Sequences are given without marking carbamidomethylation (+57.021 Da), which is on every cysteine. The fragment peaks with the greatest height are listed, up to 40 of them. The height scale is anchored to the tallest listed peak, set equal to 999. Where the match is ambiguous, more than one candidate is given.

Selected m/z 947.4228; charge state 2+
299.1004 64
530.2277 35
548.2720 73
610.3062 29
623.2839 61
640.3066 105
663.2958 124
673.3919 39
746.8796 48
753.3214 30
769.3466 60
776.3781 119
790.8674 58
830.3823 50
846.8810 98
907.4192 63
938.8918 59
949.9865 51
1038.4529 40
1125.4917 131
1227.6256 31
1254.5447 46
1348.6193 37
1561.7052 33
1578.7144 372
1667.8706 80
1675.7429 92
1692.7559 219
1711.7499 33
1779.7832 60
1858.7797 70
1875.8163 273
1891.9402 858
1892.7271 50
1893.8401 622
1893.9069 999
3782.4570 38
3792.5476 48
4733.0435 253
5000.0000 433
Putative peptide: NSNPNLESMMLDTNADK 0.99
Modified residues: none; Formula: C75H124N22O31S2; Monoisotopic mass: 1892.8244 Da; Explained intensity: 39%; Backbone bonds with an ion: 10 of 16; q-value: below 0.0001; Neutral mass: 1892.831 Da; Order not fixed by the main ion series: P4-L6, T13-K17
Annotated peaks:
mz,ion
299.1004,b3-NH3
548.2720,y5
623.2839,b6-NH3
640.3066,b6
663.2958,y6
769.3466,b7
776.3781,y7
846.8810,y15++
907.4192,y8
1038.4529,y9
1125.4917,y10
1254.5447,y11
1578.7144,y14
1675.7429,y15-NH3
1692.7559,y15
1779.7832,y16
1893.8401,p

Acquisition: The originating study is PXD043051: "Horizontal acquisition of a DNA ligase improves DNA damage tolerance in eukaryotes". Organism: Adineta vaga. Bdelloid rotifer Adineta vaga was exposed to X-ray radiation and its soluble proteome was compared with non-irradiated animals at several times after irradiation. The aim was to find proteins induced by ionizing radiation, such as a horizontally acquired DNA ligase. Sample conditions: material: whole animal soluble protein extract. Digestion was done with trypsin. Spectra from timsTOF Pro.